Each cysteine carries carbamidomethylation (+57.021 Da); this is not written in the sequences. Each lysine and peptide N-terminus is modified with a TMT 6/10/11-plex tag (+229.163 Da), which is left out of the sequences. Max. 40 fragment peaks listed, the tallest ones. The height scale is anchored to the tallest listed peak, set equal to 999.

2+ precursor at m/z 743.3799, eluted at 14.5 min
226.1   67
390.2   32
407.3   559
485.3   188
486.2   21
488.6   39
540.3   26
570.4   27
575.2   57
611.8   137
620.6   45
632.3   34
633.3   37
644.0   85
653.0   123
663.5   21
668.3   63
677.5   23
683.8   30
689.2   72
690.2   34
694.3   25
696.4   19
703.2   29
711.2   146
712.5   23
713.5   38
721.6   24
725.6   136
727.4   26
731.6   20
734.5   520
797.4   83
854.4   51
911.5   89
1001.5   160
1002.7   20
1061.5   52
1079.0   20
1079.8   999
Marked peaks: 407.3 [y3]; 575.2 [y5]; 632.3 [y6]; 689.2 [y7]; 1001.5 [y11]; 485.3 [b3]; 696.4 [b6]; 797.4 [b7]; 854.4 [b8]; 911.5 [b9]; 1079.8 [b11]; 390.2 [y3-NH3]; 1061.5 [b11-H2O]; 668.3 [a6]; 734.5 [precursor-H2O^2+]; 486.2 [b3 M+1]; 690.2 [y7 M+1]; 1002.7 [y11 M+1]
Interpretation: PGTPGGTGGPAPQY
How sure: 0.90
Not ruled out: none in contention
PTMs: only the fixed ones | Theoretical neutral mass: 1484.7462 Da | Mass error: -0.7 ppm | Share of listed intensity explained: 73% | Protein: Ephrin type-B receptor 4 (EPHB4, P54760) | Location: 974-987

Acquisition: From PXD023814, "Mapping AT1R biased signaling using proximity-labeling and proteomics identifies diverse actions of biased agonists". Sample species: Homo sapiens. Sample details: material: cells (streptavidin-enriched proximity-labeled proteins); genotype: doxycycline-inducible AT1R-APEX overexpression; extract: biotin-streptavidin enrichment; method: TMT multiplexed labeling, Orbitrap. Proteins were subjected to digestion with trypsin. The spectra were recorded with CID fragmentation. Fragment m/z values are accurate only to about 0.5.